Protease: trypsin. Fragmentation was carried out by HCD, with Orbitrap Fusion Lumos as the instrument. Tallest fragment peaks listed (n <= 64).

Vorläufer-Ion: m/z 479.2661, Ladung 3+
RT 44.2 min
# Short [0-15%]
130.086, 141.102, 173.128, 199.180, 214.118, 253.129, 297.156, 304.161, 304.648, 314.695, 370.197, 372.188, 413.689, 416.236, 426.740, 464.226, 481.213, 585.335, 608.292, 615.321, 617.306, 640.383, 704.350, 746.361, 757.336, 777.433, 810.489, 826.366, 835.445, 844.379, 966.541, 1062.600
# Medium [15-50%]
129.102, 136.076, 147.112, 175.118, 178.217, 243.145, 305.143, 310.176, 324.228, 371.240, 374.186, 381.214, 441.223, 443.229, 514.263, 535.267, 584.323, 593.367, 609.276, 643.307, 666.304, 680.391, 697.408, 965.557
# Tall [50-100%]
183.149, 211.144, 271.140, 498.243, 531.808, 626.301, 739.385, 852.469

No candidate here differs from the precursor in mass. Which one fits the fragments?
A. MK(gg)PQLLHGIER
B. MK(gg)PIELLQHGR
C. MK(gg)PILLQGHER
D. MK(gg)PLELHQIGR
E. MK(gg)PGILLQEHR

Answer: C

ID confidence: very strong, 99%
Peak identities: 175.118: y1 | 304.161: y2 | 441.223: y3 | 498.243: y4 | 626.301: y5 | 739.385: y6 | 370.197: y6++ | 852.469: y7 | 426.740: y7++ | 965.557: y8 | 1062.600: y9 | 531.808: y9++ | 374.186: b2 | 584.323: b4 | 697.408: b5 | 810.489: b6 | 481.213: y4-NH3 | 608.292: y5-H2O | 609.276: y5-NH3 | 304.648: y5-H2O++ | 305.143: y5-NH3++ | 835.445: y7-NH3 | 183.149: PI-CO internal | 211.144: PI internal | 324.228: PIL internal